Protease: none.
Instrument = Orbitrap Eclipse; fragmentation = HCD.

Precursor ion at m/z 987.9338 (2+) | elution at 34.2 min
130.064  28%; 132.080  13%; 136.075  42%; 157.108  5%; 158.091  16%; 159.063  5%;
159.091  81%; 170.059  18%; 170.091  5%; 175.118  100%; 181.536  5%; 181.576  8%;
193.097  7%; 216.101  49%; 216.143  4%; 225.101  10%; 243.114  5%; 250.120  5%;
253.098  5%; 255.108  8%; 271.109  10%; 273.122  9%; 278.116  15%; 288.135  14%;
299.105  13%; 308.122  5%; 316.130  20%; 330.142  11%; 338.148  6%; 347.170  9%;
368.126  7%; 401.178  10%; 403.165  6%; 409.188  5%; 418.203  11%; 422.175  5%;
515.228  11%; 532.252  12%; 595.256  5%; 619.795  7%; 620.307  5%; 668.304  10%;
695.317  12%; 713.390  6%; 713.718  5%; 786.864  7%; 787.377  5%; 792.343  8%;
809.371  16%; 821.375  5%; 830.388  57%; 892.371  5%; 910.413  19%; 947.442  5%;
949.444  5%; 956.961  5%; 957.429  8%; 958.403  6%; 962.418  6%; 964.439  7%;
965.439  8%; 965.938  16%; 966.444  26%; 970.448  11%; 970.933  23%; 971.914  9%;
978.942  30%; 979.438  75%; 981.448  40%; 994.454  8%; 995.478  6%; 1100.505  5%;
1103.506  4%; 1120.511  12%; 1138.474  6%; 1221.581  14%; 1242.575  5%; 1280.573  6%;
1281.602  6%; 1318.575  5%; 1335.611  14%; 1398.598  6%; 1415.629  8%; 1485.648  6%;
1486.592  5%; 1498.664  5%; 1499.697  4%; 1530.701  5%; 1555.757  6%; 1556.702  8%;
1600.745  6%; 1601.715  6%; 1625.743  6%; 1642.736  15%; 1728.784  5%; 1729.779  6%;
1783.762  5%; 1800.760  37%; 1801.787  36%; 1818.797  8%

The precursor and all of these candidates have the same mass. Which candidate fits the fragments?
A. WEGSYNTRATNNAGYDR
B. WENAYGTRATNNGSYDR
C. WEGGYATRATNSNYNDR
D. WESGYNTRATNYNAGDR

Candidate D: WESGYNTRATNYNAGDR.

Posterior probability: 0.99
Peak identities: 175.118 y1; 159.091 immonium W; 979.438 p-NH3²⁺; 830.388 y15²⁺; 216.101 internal NT; 136.075 immonium Y; 981.448 y9; 1800.760 b16; 978.942 p-H2O²⁺; 966.444 a8; 316.130 b2; 910.413 y8; 809.371 y7; 158.091 y1-NH3; 278.116 internal YN; 1642.736 y15-NH3; 1221.581 y11-NH3; 1335.611 y12-NH3; 288.135 a2; 1120.511 y10-NH3; 532.252 y5; 695.317 y6; 330.142 y3-NH3; 418.203 y4; 515.228 y5-NH3; 401.178 y4-NH3; 668.304 y12-NH3²⁺; 273.122 y2-NH3; 347.170 y3; 792.343 y7-NH3; 994.454 b8; 619.795 y11²⁺; 786.864 y14²⁺; 1280.573 b11; 403.165 b3; 1783.762 b16-NH3; 821.375 y15-H2O²⁺; 1498.664 y13-NH3; 157.108 y1-H2O; 892.371 b16-NH3²⁺; 250.120 internal YN-CO